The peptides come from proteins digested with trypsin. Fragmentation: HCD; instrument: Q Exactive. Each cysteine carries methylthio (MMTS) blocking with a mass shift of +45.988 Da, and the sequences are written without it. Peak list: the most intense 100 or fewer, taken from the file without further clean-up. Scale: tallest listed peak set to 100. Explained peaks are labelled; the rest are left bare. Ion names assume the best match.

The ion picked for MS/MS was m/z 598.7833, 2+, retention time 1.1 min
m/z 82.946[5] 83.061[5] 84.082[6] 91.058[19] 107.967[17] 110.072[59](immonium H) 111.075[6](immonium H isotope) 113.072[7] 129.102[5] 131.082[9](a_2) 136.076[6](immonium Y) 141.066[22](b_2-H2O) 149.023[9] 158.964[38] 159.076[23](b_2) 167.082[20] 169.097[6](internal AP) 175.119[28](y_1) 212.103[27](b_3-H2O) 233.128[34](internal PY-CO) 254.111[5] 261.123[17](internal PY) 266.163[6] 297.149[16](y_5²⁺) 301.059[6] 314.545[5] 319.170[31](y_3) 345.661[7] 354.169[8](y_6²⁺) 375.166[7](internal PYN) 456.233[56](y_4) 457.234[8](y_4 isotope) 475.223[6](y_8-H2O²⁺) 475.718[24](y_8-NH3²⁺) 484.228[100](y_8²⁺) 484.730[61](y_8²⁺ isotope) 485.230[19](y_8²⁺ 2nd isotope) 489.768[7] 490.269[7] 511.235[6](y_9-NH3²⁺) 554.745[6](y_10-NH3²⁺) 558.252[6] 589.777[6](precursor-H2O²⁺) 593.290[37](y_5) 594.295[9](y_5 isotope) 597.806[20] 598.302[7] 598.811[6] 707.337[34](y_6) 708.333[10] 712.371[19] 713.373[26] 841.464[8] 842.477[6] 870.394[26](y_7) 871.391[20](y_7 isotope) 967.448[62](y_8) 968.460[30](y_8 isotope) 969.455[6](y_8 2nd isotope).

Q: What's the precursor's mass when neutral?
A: 1195.552 Da, obtained as 2 × (m/z − 1.00728).

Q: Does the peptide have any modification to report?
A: No modification to report.

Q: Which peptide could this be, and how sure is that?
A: ASAPYNHHGSR (confident)

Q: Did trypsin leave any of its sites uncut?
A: None were missed.

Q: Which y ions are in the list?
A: y1, y3, y4, y5, y6, y7 and y8.